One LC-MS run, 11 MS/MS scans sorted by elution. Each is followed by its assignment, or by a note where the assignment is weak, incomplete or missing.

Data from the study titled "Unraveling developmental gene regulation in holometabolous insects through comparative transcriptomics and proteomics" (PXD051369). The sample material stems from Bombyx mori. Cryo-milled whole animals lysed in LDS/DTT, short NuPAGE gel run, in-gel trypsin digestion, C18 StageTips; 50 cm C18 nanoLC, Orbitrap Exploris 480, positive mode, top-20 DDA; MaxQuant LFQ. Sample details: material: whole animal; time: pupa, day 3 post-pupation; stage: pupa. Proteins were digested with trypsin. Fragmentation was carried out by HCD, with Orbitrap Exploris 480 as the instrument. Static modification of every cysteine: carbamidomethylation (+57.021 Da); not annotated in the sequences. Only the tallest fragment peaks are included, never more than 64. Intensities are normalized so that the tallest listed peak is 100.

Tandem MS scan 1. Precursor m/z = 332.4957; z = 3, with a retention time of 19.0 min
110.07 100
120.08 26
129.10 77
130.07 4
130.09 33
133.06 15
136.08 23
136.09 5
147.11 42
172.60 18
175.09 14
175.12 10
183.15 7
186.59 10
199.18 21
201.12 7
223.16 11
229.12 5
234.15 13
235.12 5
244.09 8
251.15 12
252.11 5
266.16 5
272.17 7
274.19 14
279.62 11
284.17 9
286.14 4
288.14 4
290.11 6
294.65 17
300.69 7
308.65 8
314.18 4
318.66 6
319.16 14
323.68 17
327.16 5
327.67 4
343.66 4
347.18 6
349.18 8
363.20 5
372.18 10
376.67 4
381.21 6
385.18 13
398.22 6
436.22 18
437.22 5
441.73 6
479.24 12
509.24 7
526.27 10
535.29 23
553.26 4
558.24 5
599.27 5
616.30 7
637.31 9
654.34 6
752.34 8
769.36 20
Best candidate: (+26.02)-HAHADQYK [75%]; or anything else [25%]
Fragment matches: 110.07 [imm H], 129.10 [y1-H2O], 130.09 [y1-NH3], 136.08 [imm Y], 136.09 [a1], 147.11 [y1], 186.59 [b3 2+], 235.12 [b2], 279.62 [b5 2+], 343.66 [b6 2+], 372.18 [b3], 553.26 [y4], 558.24 [b5]

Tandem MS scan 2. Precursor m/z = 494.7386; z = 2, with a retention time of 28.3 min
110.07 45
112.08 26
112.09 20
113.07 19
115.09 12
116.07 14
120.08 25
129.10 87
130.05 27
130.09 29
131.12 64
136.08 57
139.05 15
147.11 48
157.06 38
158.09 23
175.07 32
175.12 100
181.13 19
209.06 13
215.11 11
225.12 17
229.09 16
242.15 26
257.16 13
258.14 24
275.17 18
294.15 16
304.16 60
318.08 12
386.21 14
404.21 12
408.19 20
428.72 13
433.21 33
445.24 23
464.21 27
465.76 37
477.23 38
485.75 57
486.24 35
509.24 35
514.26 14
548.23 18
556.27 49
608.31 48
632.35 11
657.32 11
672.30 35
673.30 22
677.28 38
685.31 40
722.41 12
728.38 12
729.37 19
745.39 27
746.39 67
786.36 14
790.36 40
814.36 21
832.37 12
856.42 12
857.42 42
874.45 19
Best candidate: (+42.01)-RLEDEER [85%]; or anything else [15%]
Mods: acetylation on the N-terminus
Formula: C39H65N13O17
Calculated mass: 987.4621 Da
Explained intensity: 25%
Fragment matches: 112.09 [imm R-NH3], 158.09 [y1-NH3], 175.12 [y1], 304.16 [y2], 433.21 [y3], 548.23 [y4], 556.27 [b4], 657.32 [a5], 677.28 [y5], 685.31 [b5], 786.36 [a6], 790.36 [y6], 814.36 [b6]

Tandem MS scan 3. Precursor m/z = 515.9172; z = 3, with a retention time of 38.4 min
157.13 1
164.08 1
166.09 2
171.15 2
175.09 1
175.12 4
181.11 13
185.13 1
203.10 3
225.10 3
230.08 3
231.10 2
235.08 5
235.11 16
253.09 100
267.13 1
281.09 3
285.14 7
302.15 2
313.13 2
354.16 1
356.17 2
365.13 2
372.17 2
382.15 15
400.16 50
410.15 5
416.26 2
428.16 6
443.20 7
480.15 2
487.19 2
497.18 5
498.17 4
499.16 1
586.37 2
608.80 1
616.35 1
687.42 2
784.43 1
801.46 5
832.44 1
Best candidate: DNVSSDSTSHVGLAR isolated at M+1 [45%]; or anything else [55%]
Fragment matches: 175.12 [y1], 230.08 [b2], 416.26 [y4], 608.80 [y12 2+]

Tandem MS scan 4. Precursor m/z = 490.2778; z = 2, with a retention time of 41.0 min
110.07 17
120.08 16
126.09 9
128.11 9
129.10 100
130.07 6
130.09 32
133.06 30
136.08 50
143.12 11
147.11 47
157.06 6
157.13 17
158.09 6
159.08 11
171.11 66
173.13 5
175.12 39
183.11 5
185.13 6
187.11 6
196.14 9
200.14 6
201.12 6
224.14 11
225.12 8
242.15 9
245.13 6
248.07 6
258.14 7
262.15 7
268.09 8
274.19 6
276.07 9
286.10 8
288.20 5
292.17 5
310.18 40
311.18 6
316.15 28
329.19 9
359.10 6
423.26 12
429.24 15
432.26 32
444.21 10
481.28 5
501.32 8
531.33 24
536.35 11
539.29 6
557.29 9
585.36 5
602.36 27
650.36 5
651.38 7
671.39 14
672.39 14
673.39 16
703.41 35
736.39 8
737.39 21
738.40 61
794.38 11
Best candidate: (+42.01)-AKSDILYK [85%]; or anything else [15%]
Mods: acetylation on the N-terminus
Formula: C45H74N10O14
Calculated mass: 978.5386 Da
Explained intensity: 44%
Fragment matches: 129.10 [y1-H2O], 130.09 [y1-NH3], 136.08 [imm Y], 147.11 [y1], 224.14 [b2-H2O], 225.12 [b2-NH3], 242.15 [b2], 292.17 [y2-H2O], 310.18 [y2], 316.15 [internal-SDI], 423.26 [y3], 429.24 [internal-SDIL], 444.21 [b4], 481.28 [precursor-H2O 2+], 536.35 [y4], 539.29 [b5-H2O], 557.29 [b5], 651.38 [y5], 738.40 [y6]

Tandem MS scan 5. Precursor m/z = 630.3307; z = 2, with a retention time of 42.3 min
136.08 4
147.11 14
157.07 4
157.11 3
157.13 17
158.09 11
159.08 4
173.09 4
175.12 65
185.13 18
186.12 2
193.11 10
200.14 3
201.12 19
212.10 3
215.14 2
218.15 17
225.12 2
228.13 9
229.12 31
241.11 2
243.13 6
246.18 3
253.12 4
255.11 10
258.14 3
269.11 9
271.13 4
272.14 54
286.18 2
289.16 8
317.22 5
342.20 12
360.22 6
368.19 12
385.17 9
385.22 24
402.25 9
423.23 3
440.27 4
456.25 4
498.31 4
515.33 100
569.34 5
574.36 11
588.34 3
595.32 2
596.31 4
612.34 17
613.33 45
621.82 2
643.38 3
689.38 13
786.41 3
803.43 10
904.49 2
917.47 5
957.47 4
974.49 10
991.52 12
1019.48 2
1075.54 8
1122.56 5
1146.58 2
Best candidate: LATGNNN(+0.98)GSLVAK [99%]
Mods: deamidation on N7
Formula: C52H90N16O20
Calculated mass: 1258.6517 Da
Explained intensity: 23%
Fragment matches: 147.11 [y1], 157.13 [a2], 185.13 [b2], 200.14 [y2-H2O], 201.12 [y2-NH3], 218.15 [y2], 258.14 [internal-GSL], 286.18 [b3], 317.22 [y3], 574.36 [y6], 621.82 [precursor-NH3 2+], 689.38 [y7], 786.41 [y8-NH3], 803.43 [y8], 917.47 [y9], 957.47 [y10-NH3], 974.49 [y10], 1075.54 [y11], 1146.58 [y12]

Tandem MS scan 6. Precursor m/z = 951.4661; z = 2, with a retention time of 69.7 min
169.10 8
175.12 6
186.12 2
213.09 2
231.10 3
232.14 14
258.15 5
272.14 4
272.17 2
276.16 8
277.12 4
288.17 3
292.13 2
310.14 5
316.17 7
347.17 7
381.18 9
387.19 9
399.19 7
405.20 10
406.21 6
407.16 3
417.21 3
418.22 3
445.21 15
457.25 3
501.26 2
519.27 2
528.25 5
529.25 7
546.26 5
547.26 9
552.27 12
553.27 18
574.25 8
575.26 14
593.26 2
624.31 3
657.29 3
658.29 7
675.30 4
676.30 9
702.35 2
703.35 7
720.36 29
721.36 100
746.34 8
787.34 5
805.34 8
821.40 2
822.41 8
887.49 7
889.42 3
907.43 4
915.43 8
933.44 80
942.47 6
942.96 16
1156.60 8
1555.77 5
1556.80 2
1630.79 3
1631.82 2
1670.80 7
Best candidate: RDGLALTLSNDVQGDDGR [65%]; or anything else [35%]
Fragment matches: 175.12 [y1], 232.14 [y2], 272.14 [b2], 347.17 [y3], 746.34 [y7], 942.47 [precursor-H2O 2+], 942.96 [precursor-NH3 2+], 1156.60 [b11], 1555.77 [b15], 1670.80 [b16]

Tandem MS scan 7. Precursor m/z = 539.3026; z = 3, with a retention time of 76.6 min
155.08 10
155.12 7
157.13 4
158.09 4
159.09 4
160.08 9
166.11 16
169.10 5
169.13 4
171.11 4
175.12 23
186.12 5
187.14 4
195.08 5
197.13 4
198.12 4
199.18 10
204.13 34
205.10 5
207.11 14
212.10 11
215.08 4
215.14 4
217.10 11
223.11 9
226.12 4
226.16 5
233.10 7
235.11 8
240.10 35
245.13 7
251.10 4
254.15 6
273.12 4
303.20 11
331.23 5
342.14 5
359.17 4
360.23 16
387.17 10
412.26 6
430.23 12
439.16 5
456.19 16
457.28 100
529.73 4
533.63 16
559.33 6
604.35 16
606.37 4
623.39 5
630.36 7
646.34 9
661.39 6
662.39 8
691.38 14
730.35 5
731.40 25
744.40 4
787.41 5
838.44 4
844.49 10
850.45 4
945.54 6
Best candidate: (+26.02)-KGIAINFVTEADRR [30%]; or anything else [70%]
Fragment matches: 155.12 [b1], 158.09 [y1-NH3], 166.11 [y2 2+], 175.12 [y1], 533.63 [precursor-NH3 3+], 606.37 [b6-NH3], 623.39 [b6], 646.34 [y11 2+], 730.35 [y6-NH3], 731.40 [y13 2+]

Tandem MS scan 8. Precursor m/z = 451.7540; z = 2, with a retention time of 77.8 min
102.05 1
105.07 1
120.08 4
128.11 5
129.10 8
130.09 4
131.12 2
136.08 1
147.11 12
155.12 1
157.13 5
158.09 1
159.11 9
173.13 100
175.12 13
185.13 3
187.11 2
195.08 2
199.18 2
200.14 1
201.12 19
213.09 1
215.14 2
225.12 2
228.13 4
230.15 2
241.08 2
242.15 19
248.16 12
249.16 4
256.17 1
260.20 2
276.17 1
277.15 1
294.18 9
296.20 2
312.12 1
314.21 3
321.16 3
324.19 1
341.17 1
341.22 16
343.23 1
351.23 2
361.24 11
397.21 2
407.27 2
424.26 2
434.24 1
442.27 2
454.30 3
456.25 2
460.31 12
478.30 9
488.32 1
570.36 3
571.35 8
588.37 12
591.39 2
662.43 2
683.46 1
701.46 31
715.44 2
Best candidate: EE(-18.01)AIALFK [20%]; or E(-18.01)EAIALFK [20%]; or anything else [60%]
These differ only in where the modification sits.
Fragment matches, assuming the first: 102.05 [a1], 120.08 [imm F], 129.10 [y1-H2O], 130.09 [y1-NH3], 147.11 [y1], 213.09 [a2], 241.08 [b2], 276.17 [y2-H2O], 277.15 [y2-NH3], 294.18 [y2], 296.20 [y5 2+], 312.12 [b3], 407.27 [y3], 478.30 [y4], 591.39 [y5], 662.43 [y6]

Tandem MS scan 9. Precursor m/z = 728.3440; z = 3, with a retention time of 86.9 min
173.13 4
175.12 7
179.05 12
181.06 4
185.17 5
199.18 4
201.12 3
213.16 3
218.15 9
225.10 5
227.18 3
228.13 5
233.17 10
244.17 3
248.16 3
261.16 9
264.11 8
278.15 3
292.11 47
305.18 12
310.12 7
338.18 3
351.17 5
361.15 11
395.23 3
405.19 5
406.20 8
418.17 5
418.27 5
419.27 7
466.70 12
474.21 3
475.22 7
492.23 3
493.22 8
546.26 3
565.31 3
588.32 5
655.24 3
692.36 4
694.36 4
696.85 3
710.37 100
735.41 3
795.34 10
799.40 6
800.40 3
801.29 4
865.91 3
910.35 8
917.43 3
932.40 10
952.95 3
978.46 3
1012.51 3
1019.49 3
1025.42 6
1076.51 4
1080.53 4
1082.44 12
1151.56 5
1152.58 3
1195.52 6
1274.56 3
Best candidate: VQSHLETLGDAVHGMEEAMK isolated at M+1 [90%]
Mods: none
Formula: C91H148N26O32S2
Calculated mass: 2181.0194 Da
Explained intensity: 16%
Fragment matches: 228.13 [b2], 278.15 [y2], 361.15 [y6-NH3 2+], 466.70 [y8 2+], 565.31 [b5], 694.36 [b6], 795.34 [y7], 865.91 [y16 2+], 917.43 [b17 2+], 932.40 [y8], 952.95 [b18 2+], 1080.53 [b10], 1151.56 [b11], 1274.56 [y12]

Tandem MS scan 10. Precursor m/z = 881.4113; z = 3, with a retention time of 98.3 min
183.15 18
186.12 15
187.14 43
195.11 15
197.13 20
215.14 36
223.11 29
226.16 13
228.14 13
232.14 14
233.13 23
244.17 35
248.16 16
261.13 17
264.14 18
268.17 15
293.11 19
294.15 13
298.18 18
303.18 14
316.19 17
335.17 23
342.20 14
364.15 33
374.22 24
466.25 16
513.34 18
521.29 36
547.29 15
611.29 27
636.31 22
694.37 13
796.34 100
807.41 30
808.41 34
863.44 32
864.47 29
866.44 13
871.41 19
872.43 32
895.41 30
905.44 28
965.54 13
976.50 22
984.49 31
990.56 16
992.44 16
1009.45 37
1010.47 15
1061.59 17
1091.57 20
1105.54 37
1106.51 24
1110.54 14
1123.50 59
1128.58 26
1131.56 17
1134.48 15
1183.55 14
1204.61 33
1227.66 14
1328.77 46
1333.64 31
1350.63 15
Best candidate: KFSTM(+15.99)PYLFCNLNNVCDFAQR isolated at M+1 [98%]
Mods: oxidation on M5
Formula: C116H173N31O34S3
Calculated mass: 2640.1923 Da
Explained intensity: 32%
Fragment matches: 303.18 [y2], 374.22 [y3], 521.29 [y4], 547.29 [b5-CH4SO], 611.29 [b5], 636.31 [y5], 796.34 [y6], 807.41 [b7-CH4SO], 871.41 [b7], 895.41 [y7], 984.49 [b8], 992.44 [y8-NH3], 1009.45 [y8], 1123.50 [y9], 1131.56 [b9], 1350.63 [y11]

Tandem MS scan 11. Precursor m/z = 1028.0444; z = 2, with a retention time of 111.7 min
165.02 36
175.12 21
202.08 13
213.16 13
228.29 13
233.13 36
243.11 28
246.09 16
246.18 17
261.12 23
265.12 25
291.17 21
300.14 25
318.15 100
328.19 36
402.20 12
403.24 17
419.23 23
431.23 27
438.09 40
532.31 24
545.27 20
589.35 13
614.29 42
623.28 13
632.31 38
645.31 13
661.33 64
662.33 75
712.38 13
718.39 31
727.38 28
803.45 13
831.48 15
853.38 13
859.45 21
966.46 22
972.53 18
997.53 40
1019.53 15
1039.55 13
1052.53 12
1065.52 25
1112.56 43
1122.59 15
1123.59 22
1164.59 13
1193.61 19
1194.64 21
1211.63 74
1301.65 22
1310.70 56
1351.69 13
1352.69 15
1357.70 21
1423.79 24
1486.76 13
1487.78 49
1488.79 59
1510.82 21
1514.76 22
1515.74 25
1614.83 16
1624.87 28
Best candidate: (+42.01)-AFGLNSLVVDGHDVTELVK [85%]; or anything else [15%]
Mods: acetylation on the N-terminus
Formula: C92H147N23O30
Calculated mass: 2054.0684 Da
Explained intensity: 45%
Fragment matches: 202.08 [internal-NS], 213.16 [internal-LV], 233.13 [a2], 243.11 [b2-H2O], 246.18 [y2], 261.12 [b2], 300.14 [b3-H2O], 318.15 [b3], 403.24 [a4], 431.23 [b4], 545.27 [b5], 589.35 [y5], 614.29 [b6-H2O], 632.31 [b6], 727.38 [b7-H2O], 803.45 [y7], 997.53 [y9], 1019.53 [precursor-NH3 2+], 1112.56 [y10], 1193.61 [y11-H2O], 1211.63 [y11], 1310.70 [y12], 1423.79 [y13], 1510.82 [y14], 1624.87 [y15]